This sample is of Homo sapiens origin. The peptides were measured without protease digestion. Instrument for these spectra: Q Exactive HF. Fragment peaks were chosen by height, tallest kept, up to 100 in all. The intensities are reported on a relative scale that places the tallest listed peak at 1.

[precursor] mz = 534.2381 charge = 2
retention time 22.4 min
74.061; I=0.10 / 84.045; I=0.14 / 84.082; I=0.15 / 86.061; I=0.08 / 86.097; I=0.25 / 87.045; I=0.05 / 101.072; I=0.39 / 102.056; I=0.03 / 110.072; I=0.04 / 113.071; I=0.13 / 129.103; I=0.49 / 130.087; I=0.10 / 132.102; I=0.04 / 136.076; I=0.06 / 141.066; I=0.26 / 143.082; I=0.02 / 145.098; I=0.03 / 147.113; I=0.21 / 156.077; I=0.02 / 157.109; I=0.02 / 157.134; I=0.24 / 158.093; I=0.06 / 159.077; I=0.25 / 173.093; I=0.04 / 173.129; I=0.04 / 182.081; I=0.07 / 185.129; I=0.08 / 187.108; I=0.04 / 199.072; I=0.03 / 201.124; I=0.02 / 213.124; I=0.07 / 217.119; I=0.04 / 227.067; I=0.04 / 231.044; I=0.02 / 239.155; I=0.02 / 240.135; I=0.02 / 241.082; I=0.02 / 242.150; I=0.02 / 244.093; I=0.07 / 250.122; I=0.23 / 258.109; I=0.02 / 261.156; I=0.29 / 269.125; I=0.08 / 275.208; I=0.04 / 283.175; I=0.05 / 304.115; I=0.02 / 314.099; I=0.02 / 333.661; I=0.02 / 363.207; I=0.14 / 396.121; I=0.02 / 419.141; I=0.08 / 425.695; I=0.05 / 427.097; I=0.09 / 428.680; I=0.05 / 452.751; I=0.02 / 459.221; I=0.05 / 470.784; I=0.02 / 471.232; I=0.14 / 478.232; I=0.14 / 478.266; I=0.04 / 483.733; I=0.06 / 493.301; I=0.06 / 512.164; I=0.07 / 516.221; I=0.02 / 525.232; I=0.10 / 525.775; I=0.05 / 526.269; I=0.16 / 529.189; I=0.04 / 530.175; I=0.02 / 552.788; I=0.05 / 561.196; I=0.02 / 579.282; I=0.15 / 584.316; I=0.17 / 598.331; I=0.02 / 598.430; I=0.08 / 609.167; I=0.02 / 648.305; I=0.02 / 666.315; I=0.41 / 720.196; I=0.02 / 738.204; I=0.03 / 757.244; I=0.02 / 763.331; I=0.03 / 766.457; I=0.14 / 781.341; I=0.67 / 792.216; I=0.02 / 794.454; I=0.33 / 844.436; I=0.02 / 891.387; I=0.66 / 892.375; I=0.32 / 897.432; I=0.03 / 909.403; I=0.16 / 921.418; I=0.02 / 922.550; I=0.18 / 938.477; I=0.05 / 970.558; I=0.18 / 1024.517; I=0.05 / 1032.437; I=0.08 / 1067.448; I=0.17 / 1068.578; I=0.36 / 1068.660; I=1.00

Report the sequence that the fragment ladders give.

The uncharged mass of the precursor at m/z 534.2381 (2+) is 1066.462 Da.

Stepping through the y ions from the C-terminus, beginning from water plus a proton (19.018):
y1 147.113: +128.095 = K
y2 250.122: +103.009 = C
y3 363.207: +113.085 = L/I
y4 478.232: +115.025 = D
y5 579.282: +101.050 = T
y6 666.315: +87.033 = S
y7 781.341: +115.026 = D
y8 909.403: +128.062 = Q
Remainder from the last y ion to MH+: 158.07 = a gap, perhaps A + S, or G + T

That gives (158.07 Da)QDSTDLCK; these steps do not settle the rest. Read L as L or I.

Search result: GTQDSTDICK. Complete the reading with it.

GT weighs 158.069, for the gap of 158.07.
Its calculated mass is 1066.460 Da, and the precursor gives 1066.462.

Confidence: 99%
Fragment matches: 147.113 = y1; 250.122 = y2; 363.207 = y3; 478.232 = y4; 579.282 = y5; 666.315 = y6; 333.661 = y6^2; 781.341 = y7; 909.403 = y8; 159.077 = b2; 129.103 = y1-H2O; 130.087 = y1-NH3; 648.305 = y6-H2O; 763.331 = y7-H2O; 891.387 = y8-H2O; 892.375 = y8-NH3; 141.066 = b2-H2O; 269.125 = b3-H2O; 525.232 = precursor-H2O^2; 304.115 = int(DST); 419.141 = int(DSTD); 74.061 = immonium T; 84.045 = immonium Q-NH3; 84.082 = immonium K-NH3; 86.097 = immonium L/I; 101.072 = immonium Q